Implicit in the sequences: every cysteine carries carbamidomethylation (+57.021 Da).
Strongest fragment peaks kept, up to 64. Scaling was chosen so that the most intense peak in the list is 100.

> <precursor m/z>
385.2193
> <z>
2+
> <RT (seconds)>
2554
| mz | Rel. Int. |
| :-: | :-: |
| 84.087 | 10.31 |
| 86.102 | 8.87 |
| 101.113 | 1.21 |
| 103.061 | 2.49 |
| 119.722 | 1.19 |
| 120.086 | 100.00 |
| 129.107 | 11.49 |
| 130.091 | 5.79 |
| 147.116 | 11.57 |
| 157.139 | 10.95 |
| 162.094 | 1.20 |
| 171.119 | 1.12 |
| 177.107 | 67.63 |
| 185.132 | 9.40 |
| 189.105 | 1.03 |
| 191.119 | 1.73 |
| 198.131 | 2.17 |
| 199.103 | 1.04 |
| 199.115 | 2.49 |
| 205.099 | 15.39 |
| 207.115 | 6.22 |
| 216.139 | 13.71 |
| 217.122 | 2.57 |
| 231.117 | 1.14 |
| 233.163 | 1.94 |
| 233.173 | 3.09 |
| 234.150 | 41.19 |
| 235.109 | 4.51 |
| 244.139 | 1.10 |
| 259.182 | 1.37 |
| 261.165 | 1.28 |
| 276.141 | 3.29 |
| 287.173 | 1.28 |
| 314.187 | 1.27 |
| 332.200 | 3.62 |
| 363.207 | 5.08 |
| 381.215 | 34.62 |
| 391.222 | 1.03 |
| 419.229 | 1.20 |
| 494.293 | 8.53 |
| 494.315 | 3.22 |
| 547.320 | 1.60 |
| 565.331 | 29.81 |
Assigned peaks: {"147.116": "y1 +K", "234.150": "y2 +S", "381.215": "y3 +F", "494.293": "y4 +I", "565.331": "y5 +A", "205.099": "b2 +GF", "276.141": "b3 +A", "130.091": "y1-17", "216.139": "y2-18", "217.122": "y2-17", "363.207": "y3-18", "547.320": "y5-18", "177.107": "a2", "157.139": "internal AI-28", "185.132": "internal AI", "207.115": "internal FS-28", "233.163": "internal IF-28", "235.109": "internal FS", "261.165": "internal IF", "332.200": "internal FAI", "419.229": "internal AIFS"}
Leading candidate: GFAIFSK (confidence 0.99)
Molecular formula: C38H56N8O9; Calculated mass: 768.4170 Da; Error: +9.1 ppm; Explained intensity: 64%; Backbone bonds with an ion: 5 of 6; Precursor neutral mass: 768.424 Da; Order not shown by the fragments: G1-F2

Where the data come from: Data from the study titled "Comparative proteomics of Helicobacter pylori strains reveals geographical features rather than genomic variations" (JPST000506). Sample conditions: organism: Helicobacter pylori. Enzymatic digestion was performed using trypsin.